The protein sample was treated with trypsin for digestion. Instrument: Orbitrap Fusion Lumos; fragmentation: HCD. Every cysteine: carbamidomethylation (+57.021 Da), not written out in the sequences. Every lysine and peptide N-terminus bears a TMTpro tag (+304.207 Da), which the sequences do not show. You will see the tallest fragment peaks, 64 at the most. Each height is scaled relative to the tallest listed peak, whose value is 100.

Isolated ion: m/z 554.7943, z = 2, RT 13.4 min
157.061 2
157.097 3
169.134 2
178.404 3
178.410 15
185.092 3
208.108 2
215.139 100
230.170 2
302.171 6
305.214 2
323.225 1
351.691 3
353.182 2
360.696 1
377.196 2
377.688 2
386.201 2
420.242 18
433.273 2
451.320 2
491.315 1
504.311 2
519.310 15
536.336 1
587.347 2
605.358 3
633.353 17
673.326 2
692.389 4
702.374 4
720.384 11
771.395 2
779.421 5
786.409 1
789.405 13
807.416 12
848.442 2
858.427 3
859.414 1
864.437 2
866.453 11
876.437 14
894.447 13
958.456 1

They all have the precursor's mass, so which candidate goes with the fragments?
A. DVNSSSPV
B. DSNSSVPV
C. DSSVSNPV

Which one? A, DVNSSSPV. How many b and y ions does each candidate match? 8 for A, 3 for B and 3 for C.

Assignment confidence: 0.99
Annotation: y2 = 215.139, b1 = 420.242, b3 = 633.353, b2 = 519.310, b6-H2O = 876.437, b6 = 894.447, b5-H2O = 789.405, b5 = 807.416, a6 = 866.453, b4 = 720.384, y3 = 302.171, a5 = 779.421, a4 = 692.389, b4-H2O = 702.374, SP-CO internal = 157.097, a3 = 605.358, SP internal = 185.092, tag ion = 305.214, a2 = 491.315